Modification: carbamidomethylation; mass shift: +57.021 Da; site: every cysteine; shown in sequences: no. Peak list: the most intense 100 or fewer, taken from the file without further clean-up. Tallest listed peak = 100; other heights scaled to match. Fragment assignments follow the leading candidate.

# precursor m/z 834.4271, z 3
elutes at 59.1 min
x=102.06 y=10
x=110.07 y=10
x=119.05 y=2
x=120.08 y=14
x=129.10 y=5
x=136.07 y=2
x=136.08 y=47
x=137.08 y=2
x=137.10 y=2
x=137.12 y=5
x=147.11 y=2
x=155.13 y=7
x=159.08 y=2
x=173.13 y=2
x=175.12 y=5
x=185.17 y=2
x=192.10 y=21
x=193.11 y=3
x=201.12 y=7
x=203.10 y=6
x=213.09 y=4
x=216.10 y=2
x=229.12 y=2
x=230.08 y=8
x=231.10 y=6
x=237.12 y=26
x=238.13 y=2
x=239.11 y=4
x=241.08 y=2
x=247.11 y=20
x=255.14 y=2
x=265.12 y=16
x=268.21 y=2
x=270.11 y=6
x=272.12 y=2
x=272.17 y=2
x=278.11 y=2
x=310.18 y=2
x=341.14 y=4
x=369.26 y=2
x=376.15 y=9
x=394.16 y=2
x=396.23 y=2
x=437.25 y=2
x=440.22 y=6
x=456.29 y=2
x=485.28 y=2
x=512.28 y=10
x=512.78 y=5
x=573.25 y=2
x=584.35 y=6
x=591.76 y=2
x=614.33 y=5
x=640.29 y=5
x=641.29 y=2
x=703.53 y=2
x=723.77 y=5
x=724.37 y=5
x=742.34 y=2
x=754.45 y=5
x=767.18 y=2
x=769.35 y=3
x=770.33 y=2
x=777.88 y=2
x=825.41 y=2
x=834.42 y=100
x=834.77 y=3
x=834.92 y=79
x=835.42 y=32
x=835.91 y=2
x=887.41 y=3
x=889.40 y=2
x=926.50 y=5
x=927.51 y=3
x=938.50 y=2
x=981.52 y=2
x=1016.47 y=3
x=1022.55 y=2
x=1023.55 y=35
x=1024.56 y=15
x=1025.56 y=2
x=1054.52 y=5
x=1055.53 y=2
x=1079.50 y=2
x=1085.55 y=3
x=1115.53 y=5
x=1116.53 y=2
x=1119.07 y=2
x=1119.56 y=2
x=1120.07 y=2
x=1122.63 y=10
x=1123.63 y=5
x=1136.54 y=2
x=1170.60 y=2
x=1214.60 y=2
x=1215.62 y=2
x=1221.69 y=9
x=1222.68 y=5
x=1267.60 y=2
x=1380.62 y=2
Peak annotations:
155.13 y1
268.21 y2
369.26 y3
456.29 y4
584.35 y5
754.45 y7
926.50 y9
1023.55 y10
512.28 y10 2+
1122.63 y11
1221.69 y12
1119.07 y21 2+
265.12 b2
394.16 b3
137.12 y1-H2O
247.11 b2-H2O
376.15 b3-H2O
237.12 a2
173.13 int TV-CO
201.12 int TV
203.10 int TE-CO
213.09 int TE-H2O
216.10 int QS
231.10 int TE
239.11 int TH
270.11 int PGD
341.14 int PGDA
437.25 int VTHV
440.22 int PGDAV
102.06 immonium E
110.07 immonium H
120.08 immonium F
136.08 immonium Y
137.08 immonium Y iso1
238.13 a2 iso1
512.78 y10 2+ iso1
1024.56 y10 iso1
1025.56 y10 iso2
1119.56 y21 2+ iso1
1123.63 y11 iso1
Peptide call: YTEFDSTVTHVVVPGDAVQSTLK(+8.01) (confident, 99%)
Calculated mass: 2500.2577 Da; Mass error: +0.7 ppm; Share of listed intensity explained: 47%; Backbone bonds with an ion: 12 of 22; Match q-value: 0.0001; Protein match: BRCA1-associated RING domain protein 1 (BARD1, Q99728); Protein's organism: Homo sapiens; Residues whose order the peaks leave open: Y1-T2, F4-V11, G15-D16, A17-V18

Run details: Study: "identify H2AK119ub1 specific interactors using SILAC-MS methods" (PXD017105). The sample was taken from Homo sapiens. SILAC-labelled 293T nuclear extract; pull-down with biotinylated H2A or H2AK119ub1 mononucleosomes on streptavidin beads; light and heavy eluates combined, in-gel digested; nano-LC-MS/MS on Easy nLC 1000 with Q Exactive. Recorded for this sample: strain: HEK293T; material: nuclear extract pull-down; extract: mononucleosome pull-down, in-gel digest; bait: H2AK119ub1 mononucleosome and unmodified H2A mononucleosome mixed. The proteins underwent trypsin digestion. Fragmentation: HCD; instrument: Q Exactive.